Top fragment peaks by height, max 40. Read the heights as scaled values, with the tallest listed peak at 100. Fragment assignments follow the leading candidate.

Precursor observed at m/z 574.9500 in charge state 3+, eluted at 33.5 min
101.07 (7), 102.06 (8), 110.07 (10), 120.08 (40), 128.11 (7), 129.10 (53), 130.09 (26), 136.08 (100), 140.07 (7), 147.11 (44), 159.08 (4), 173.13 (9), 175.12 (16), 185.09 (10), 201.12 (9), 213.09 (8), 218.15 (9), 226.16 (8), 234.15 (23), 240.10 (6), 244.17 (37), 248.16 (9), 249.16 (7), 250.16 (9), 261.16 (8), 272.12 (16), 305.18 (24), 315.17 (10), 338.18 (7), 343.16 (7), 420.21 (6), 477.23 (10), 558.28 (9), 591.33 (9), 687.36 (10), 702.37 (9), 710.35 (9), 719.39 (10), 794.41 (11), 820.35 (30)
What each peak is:
  136.08 Y immonium
  129.10 y1-H2O
  147.11 y1
  244.17 y2
  130.09 y1-NH3
  315.17 int(LNS)
  687.36 y6
  110.07 H immonium
  173.13 a2
  710.35 b7
  201.12 b2
  102.06 E immonium
  226.16 y2-H2O
  338.18 b3
Peptide: ISHVDTGYYLNSEPK (90%)
Mods: none
Molecular formula: C77H115N19O26
Explained intensity: 52%
Backbone bonds with an ion: 6 of 14
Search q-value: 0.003
Source protein: MIR domain-containing protein (PTTT1_LOCUS23279, A0A8J9S5C5)

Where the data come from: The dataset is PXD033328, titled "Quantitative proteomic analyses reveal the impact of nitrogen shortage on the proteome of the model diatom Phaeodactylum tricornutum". Sample from Phaeodactylum tricornutum. Sample details: strain: Pt1 CCMP2561; material: cells; time: 7 days. Digested with trypsin. Acquired on Q Exactive HF with HCD.